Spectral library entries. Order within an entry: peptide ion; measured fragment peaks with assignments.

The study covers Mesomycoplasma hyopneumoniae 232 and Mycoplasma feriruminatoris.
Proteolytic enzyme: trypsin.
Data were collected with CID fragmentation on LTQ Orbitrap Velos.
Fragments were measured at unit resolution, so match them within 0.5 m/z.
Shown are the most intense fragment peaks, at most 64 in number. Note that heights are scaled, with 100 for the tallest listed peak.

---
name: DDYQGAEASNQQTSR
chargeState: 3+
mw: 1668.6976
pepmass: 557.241
Mz: [292.31,300.20,363.21,367.23,370.89,384.46,388.23,393.26,394.14,410.90,437.51,438.26,446.32,456.19,464.91,469.18,474.63,484.47,491.27,493.10,498.68,501.94,504.82,505.64,508.62,509.39,510.83,520.30,522.26,527.22,528.24,529.46,530.20,565.99,571.48,572.42,574.88,584.33,607.02,607.81,619.32,621.53,629.64,630.38,632.34,638.94,641.28,650.24,671.53,700.09,700.86,702.69,704.96,711.55,720.50,733.42,740.35,756.61,757.48,779.41,803.52,820.51,850.33,928.58]
i: [1.9,2.1,4.2,1.5,2.4,1.3,1.7,1.3,2.9,3.7,3.2,1.2,7.3,2.9,3.7,1.6,1.6,1.5,5.1,3.0,2.4,4.9,100.0,4.8,3.7,1.6,9.9,1.5,4.6,4.2,2.0,1.7,1.3,3.7,18.2,3.5,3.6,1.4,23.0,3.3,4.2,2.6,3.3,3.5,1.5,4.2,1.6,5.6,5.6,7.3,2.0,1.3,1.7,3.7,4.5,2.6,1.3,21.3,5.8,4.5,1.3,1.6,2.0,1.6]
annotation: [null,null,"y3",null,null,null,null,null,"b3","y7 2+",null,null,"y8 2+",null,null,null,null,null,"y4",null,null,null,null,null,null,null,"y9 2+",null,"b4",null,null,null,null,null,null,null,"y11 2+",null,null,null,"y5",null,null,null,null,"y12 2+",null,"b6",null,null,null,null,null,null,"y13 2+","y6",null,null,null,"b7",null,null,null,null]
Estimated probability: 99%

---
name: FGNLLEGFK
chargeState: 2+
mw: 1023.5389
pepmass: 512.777
Mz: [177.14,200.06,205.02,228.19,285.10,294.12,319.06,320.08,351.16,352.15,353.18,381.25,387.16,402.38,404.14,405.23,410.79,414.17,415.25,432.16,433.19,439.10,462.29,466.42,471.60,472.58,476.55,477.45,480.24,481.32,482.27,483.16,484.20,517.39,528.24,545.37,575.54,593.30,594.37,603.41,610.69,611.44,612.40,623.55,629.30,632.45,639.37,654.11,656.52,657.33,658.46,674.40,706.41,707.41,803.39,820.41,821.45,860.53,861.47,862.51,877.44,878.48,879.39,888.48]
i: [4.5,4.3,14.5,2.0,2.7,3.0,29.7,5.3,31.4,4.5,6.3,4.0,6.1,2.2,25.9,4.2,5.2,2.2,2.5,16.7,3.5,2.0,5.9,3.5,2.0,3.5,2.0,3.1,47.1,13.9,3.8,3.5,2.0,2.0,9.7,6.9,2.7,100.0,26.2,3.6,2.7,1.9,1.9,2.2,3.2,2.4,1.9,2.8,2.4,8.7,3.9,4.5,38.1,12.1,5.6,46.4,15.6,14.2,13.3,2.8,31.2,18.7,1.8,3.4]
annotation: ["a2",null,"b2",null,null,"y2","b3",null,"y3","y3 isotope",null,null,null,null,null,null,"y7 2+","b4-H2O","b4-NH3","b4","b4 isotope",null,"y4-H2O",null,null,null,null,null,"y4","y4 isotope",null,null,null,null,"b5-NH3","b5",null,"y5","y5 isotope",null,null,null,null,null,null,null,null,null,null,"b6-NH3","b6-NH3 isotope","b6","y6","y6 isotope","y7-NH3","y7","y7 isotope","b8-H2O or y8-NH3",null,null,"y8",null,null,null]
Estimated probability: 99%

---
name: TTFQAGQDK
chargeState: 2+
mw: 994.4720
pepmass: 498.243
Mz: [157.13,175.09,181.12,185.12,203.09,262.21,276.11,288.14,332.20,333.28,388.58,390.31,397.33,415.98,428.76,430.05,438.47,439.51,442.25,443.39,445.33,447.31,448.31,449.82,452.23,453.07,453.91,455.13,458.54,459.35,460.32,461.39,462.39,463.41,467.37,468.25,470.17,471.45,513.35,514.26,518.31,519.33,531.33,532.30,549.29,552.43,602.00,610.12,628.26,629.34,646.36,647.36,653.32,697.43,707.42,715.35,752.47,758.46,767.34,776.45,793.39,794.41,800.29,849.41]
i: [3.0,6.4,2.1,2.5,14.8,4.2,9.6,2.6,10.3,2.1,3.8,2.6,44.9,2.4,3.8,2.6,2.2,3.7,3.7,3.6,2.2,33.4,14.0,7.5,3.7,3.9,2.4,2.9,6.0,4.6,4.2,3.1,6.5,2.1,100.0,4.2,2.4,4.8,3.3,3.8,39.2,6.6,3.5,3.1,5.8,8.4,4.1,2.4,3.2,6.9,27.5,8.5,6.1,2.7,4.6,8.6,2.3,2.2,2.6,2.1,76.2,22.7,4.0,3.2]
annotation: [null,"a2",null,"b2-H2O","b2","y2",null,null,"b3-H2O",null,null,"y3","y7 2+",null,null,null,null,null,null,null,null,"y4","y4 isotope",null,null,null,null,null,null,null,null,null,null,null,null,null,null,null,null,null,"y5","y5 isotope","b5-H2O",null,"b5",null,null,null,null,"y6-NH3","y6","y6 isotope",null,null,null,null,null,null,null,null,"y7","y7 isotope",null,"b8"]
Estimated probability: 99%

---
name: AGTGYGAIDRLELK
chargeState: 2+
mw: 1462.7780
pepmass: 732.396
Mz: [260.19,371.32,404.27,405.29,422.31,432.24,489.27,502.42,507.79,516.33,530.40,531.37,542.49,559.03,560.30,561.34,585.11,589.49,594.06,602.68,618.13,627.45,628.33,641.62,650.70,658.43,659.53,668.65,673.39,675.45,697.14,701.58,755.49,756.57,773.52,774.59,788.47,806.49,861.61,868.58,869.64,886.60,887.59,957.71,958.64,962.50,996.72,997.69,1014.74,1015.71,1075.62,1076.63,1177.78,1178.77,1186.74,1187.64,1204.66,1205.73,1206.68,1234.85,1317.77,1318.76,1335.75,1336.83]
i: [21.1,7.3,18.9,8.8,7.0,11.6,13.1,7.2,9.6,9.4,12.3,7.0,8.9,7.0,26.1,7.0,9.5,19.0,21.0,7.0,40.5,11.0,7.8,6.6,13.4,77.8,37.1,37.6,12.3,7.6,20.0,16.0,15.9,10.8,40.6,15.7,10.9,16.5,7.0,14.4,10.0,45.6,19.7,21.2,13.1,11.7,13.9,12.1,72.5,33.3,11.1,9.8,16.5,10.7,8.1,7.7,100.0,57.9,6.7,11.5,36.8,21.2,10.4,7.0]
annotation: ["y2","y3-H2O",null,null,"a5","b5-H2O","b6-H2O","y4","y9 2+",null,null,null,null,null,"b7-H2O","b7-H2O isotope",null,"y10 2+",null,null,"y11 2+",null,null,"y5-NH3",null,"y5","y5 isotope","y12 2+","b8-H2O",null,"y13 2+",null,"y6-H2O",null,"y6","y6 isotope","b9-H2O","b9",null,"y7-H2O","y7-H2O isotope","y7","y7 isotope","y8","y8 isotope","b10","y9-H2O",null,"y9","y9 isotope","b11",null,"y10","y10 isotope","b12-H2O",null,"b12","b12 isotope",null,"y11","b13","b13 isotope","y12","y12 isotope"]
Estimated probability: 99%

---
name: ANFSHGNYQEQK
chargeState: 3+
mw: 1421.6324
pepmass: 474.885
Mz: [169.09,186.11,258.25,275.26,333.37,334.30,339.79,348.00,356.05,386.25,387.25,404.23,405.31,413.29,415.20,420.22,423.86,424.98,429.45,432.36,433.73,437.88,438.83,440.32,446.01,446.77,493.40,502.26,510.45,515.35,528.61,532.30,533.36,537.24,545.93,546.88,553.84,557.68,566.38,575.00,602.47,610.72,611.46,613.49,619.49,620.33,622.16,630.38,638.98,642.54,650.62,659.17,659.82,668.04,668.90,676.56,677.39,682.03,694.50,695.36,711.34,712.53]
i: [1.2,5.0,1.3,1.5,2.9,1.0,1.2,5.2,1.5,3.3,1.0,5.1,1.1,1.5,3.6,1.3,4.8,1.0,2.5,3.0,2.3,5.0,1.4,1.8,3.5,2.0,2.5,7.7,1.4,2.5,1.1,6.4,1.4,1.7,20.5,1.5,1.1,2.8,3.3,2.1,1.1,7.1,3.8,1.6,100.0,10.7,2.5,1.8,2.3,1.1,3.5,4.2,4.5,8.9,1.9,13.6,2.3,1.8,1.5,2.5,3.1,1.1]
annotation: [null,"b2",null,null,null,null,null,null,null,"y3-H2O","y3-H2O isotope","y3","y3 isotope",null,null,null,null,null,null,null,"y7 2+",null,null,null,null,null,null,"y8 2+",null,null,null,"y4","y4 isotope",null,"y9 2+",null,null,null,null,null,null,null,null,null,"y10 2+",null,null,null,"b11 2+",null,null,null,null,"y11-NH3 2+",null,"y11 2+",null,null,null,"y5","b7-NH3","b7-NH3 isotope"]
Estimated probability: 99%